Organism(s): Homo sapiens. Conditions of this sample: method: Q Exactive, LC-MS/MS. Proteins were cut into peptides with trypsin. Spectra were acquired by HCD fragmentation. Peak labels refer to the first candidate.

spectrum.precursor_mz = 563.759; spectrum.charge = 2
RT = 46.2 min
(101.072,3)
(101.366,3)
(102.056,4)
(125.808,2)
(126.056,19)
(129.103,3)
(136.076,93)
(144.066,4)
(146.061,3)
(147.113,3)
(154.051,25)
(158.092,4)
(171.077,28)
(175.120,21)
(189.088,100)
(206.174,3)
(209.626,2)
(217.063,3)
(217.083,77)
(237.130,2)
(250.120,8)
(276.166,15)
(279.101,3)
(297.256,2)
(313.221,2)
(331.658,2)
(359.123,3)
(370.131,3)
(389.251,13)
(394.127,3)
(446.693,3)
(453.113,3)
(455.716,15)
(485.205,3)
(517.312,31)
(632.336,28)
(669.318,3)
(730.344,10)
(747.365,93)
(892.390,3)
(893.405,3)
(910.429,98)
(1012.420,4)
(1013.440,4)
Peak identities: 175.120: y1; 276.166: y2; 389.251: y3; 517.312: y4; 632.336: y5; 747.365: y6; 910.429: y7; 455.716: y7^2; 217.083: b2; 158.092: y1-NH3; 730.344: y6-NH3; 893.405: y7-NH3; 189.088: a2; 359.123: int. N[+0.9840]DQ; 394.127: int. YN[+0.9840]D; 101.072: Q immonium; 102.056: E immonium; 136.076: Y immonium
Match: SEYN[+0.9840]DQLTR [0.99]
Modified residues: deamidation on N4; Formula: C46H71N13O20; Monoisotopic mass: 1125.4938 Da; Share of listed intensity explained: 81%; Backbone bonds with an ion: 7 of 8; Observed mass: 1125.503 Da; Order not fixed by the main ion series: S1-E2